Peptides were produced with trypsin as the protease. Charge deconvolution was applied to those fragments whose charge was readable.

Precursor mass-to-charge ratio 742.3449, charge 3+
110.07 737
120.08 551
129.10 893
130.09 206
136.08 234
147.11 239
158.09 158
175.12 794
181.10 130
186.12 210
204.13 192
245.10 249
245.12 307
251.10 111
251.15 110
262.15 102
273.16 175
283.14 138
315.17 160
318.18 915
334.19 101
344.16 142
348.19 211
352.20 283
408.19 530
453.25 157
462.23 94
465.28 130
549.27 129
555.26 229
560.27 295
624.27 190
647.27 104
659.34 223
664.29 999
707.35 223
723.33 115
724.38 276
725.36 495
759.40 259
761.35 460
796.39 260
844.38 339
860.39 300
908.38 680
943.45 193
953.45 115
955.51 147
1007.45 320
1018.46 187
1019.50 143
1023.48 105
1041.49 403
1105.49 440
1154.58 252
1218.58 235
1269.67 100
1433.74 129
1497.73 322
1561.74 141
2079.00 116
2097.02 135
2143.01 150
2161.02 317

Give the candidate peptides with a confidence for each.
  KGESFDPM(ox)VLSGTHVM(ox)EGSGK (prob. 99%)

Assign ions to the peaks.
y1 147.11, y2 204.13, y4 348.19, y6 624.27, y7 723.33, y8 860.39, y10 1018.46, y11 1105.49, y12 1218.58, y15 1561.74, b2 186.12, b3 315.17, b5 549.27, b6 664.29, b7 761.35, b8 908.38, b9 1007.45, y1-H2O 129.10, y1-NH3 130.09, y3-H2O 273.16, y6-CH4SO 560.27, y7-CH4SO 659.34, y8-CH4SO 796.39, y11-CH4SO 1041.49, y12-CH4SO 1154.58, y15-CH4SO 1497.73, b6-NH3 647.27, b8-CH4SO 844.38, b9-CH4SO 943.45, PM(ox) internal 245.10, PM(ox)V internal 344.16, Imm-H 110.07, Imm-F 120.08

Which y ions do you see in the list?
y1, y2, y4, y6, y7, y8, y10, y11, y12 and y15.

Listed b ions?
b2, b3, b5, b6, b7, b8 and b9.

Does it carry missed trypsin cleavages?
Yes, 1: after K1.

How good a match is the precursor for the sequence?
theoretical_mz=742.3453; error=-0.5 ppm.